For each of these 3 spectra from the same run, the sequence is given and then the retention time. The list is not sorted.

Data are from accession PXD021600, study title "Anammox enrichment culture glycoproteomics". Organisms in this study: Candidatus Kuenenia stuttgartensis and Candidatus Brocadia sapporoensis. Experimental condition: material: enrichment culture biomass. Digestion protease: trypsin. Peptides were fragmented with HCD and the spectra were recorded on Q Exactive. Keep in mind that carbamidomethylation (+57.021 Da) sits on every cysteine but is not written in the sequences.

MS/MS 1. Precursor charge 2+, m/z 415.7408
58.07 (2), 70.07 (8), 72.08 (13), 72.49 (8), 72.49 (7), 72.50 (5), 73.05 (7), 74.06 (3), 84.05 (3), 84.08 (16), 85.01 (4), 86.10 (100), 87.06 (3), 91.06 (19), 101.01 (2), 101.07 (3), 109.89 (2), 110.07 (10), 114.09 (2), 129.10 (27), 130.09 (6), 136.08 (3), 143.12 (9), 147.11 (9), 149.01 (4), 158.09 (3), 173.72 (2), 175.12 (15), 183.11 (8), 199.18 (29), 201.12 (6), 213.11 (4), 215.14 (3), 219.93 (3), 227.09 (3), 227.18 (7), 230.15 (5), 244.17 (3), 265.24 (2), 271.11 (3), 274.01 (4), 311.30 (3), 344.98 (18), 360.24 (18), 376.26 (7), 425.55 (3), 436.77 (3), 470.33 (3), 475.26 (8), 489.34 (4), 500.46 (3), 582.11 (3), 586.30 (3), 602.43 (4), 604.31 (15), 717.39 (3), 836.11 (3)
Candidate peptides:
1. LLEN[+0.9840]GKR: 0.99
Marked peaks:
  84.05 imm. E-H2O
  84.08 imm. K-NH3
  86.10 imm. L/I
  158.09 y1-NH3
  175.12 y1
  199.18 a2
  227.18 b2
  360.24 y3
  475.26 y4
  586.30 y5-H2O
  604.31 y5
  717.39 y6
tR = 2.2 min

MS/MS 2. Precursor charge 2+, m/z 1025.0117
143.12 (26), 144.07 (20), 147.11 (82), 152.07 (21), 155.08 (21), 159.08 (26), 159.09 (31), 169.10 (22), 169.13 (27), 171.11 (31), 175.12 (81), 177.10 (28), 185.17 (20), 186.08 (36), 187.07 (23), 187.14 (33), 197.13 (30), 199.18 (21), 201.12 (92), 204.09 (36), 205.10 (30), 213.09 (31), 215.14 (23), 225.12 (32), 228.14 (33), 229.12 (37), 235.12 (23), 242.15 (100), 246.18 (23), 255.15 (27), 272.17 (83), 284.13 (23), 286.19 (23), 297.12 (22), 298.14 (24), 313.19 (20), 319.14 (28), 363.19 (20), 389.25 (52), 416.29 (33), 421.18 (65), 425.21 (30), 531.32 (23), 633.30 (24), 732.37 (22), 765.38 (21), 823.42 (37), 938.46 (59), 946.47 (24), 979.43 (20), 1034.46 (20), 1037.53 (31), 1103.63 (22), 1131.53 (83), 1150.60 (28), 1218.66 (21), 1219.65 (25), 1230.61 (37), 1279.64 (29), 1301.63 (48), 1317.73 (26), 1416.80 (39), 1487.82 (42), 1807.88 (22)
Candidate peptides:
1. LQADGGDIELVDYEDGIVK: 0.99
Marked peaks:
  147.11 y1
  225.12 b2-NH3
  242.15 b2
  246.18 y2
  313.19 b3
  416.29 y4
  531.32 y5
  823.42 y7
  938.46 y8
  1037.53 y9
  1150.60 y10
  1279.64 y11
  1807.88 y17
tR = 89.3 min

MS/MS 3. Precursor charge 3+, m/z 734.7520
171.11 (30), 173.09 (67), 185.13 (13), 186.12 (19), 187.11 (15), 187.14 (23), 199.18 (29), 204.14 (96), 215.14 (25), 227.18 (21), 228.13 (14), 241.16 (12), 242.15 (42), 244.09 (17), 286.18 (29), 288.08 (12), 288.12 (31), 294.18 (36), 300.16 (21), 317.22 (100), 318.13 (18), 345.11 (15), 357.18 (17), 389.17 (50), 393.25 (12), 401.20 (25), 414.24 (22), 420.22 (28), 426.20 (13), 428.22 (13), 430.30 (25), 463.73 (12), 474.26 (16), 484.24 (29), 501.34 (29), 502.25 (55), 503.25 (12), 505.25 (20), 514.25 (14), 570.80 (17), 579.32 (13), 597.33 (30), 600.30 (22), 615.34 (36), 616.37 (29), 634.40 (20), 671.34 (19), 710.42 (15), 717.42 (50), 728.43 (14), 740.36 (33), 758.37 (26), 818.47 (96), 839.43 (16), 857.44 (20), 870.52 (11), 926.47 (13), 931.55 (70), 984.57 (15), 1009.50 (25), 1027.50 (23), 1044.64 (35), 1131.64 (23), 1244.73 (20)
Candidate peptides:
1. TALQN[+0.9840]AASVSTLLLTTDAIIGK: 0.95
Marked peaks:
  171.11 int. IG
  173.09 b2
  185.13 int. AL
  186.12 y2-H2O
  187.11 y2-NH3
  187.14 int. TL-CO
  199.18 int. LL-CO
  204.14 y2
  215.14 int. TL
  227.18 int. LL
  242.15 int. LQ
  244.09 int. QN[+0.9840]
  286.18 b3
  288.12 int. TDA
  300.16 int. DAI
  317.22 y3
  318.13 int. TTD
  357.18 int. LQN[+0.9840]
  389.17 int. TTDA
  401.20 int. TDAI
  414.24 b4
  428.22 int. ALQN[+0.9840]
  430.30 y4
  501.34 y5
  600.30 b6
  616.37 y6
  671.34 b7
  717.42 y7
  740.36 b8-H2O
  758.37 b8
  818.47 y8
  839.43 b9-H2O
  857.44 b9
  926.47 b10-H2O
  931.55 y9
  1044.64 y10
tR = 105.5 min